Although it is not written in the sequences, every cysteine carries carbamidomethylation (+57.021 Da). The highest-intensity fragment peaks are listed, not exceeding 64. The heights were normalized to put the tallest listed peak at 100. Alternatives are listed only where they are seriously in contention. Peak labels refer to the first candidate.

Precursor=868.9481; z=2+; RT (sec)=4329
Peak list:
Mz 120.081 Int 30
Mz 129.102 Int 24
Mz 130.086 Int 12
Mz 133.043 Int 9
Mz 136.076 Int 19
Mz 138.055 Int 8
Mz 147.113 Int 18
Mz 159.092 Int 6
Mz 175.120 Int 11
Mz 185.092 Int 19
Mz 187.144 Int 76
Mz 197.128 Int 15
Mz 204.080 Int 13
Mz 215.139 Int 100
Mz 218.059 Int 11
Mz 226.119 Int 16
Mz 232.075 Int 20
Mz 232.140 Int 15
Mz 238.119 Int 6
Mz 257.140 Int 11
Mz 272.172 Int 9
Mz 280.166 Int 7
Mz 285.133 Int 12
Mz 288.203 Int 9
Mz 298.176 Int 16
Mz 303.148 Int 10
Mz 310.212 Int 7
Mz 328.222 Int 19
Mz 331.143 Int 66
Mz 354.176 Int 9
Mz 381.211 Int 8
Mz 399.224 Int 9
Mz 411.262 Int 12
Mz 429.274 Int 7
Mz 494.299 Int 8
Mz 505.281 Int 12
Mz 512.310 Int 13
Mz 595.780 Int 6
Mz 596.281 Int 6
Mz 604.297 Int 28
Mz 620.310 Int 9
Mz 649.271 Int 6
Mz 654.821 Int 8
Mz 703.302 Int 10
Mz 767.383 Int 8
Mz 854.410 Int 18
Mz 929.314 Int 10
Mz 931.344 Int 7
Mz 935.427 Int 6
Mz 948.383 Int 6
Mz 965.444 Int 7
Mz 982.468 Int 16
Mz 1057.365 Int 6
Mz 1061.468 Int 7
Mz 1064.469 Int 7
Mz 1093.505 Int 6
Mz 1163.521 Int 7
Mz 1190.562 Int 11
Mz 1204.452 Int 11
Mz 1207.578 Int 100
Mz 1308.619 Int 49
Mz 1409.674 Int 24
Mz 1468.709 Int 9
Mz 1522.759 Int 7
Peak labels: y1 = 147.113 | y4 = 505.281 | y5 = 620.310 | y6 = 767.383 | y7 = 854.410 | y8 = 982.468 | y10 = 1207.578 | y10++ = 604.297 | y11 = 1308.619 | y11++ = 654.821 | y12 = 1409.674 | y13 = 1522.759 | b2 = 215.139 | b3 = 328.222 | b4 = 429.274 | y1-H2O = 129.102 | y1-NH3 = 130.086 | y8-NH3 = 965.444 | y9-NH3 = 1093.505 | y10-NH3 = 1190.562 | y10-NH3++ = 595.780 | b2-H2O = 197.128 | b3-H2O = 310.212 | b4-H2O = 411.262 | b5-H2O = 512.310 | a2 = 187.144 | int PQ = 226.119 | int PQQ = 354.176 | int PQQSFD = 703.302 | imm. F = 120.081 | y10-NH3++ isotope = 596.281
Peptide call: TLLTTPQQSFDMNLK
Match probability: 99%
PTMs: none
Elemental formula: C76H125N19O25S
Theoretical neutral mass: 1735.8815 Da
Explained intensity: 64%
Bond coverage: 10 of 14
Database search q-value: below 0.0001
Protein: Apolipoprotein Ba (apoba, A0A8C4DSJ0)
Residues: 3100-3114
Neutral mass: 1735.882 Da

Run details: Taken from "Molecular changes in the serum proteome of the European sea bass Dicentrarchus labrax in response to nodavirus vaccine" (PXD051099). This one is from Dicentrarchus labrax. The proteins had been digested by trypsin. Spectra were acquired on Orbitrap Exploris 480.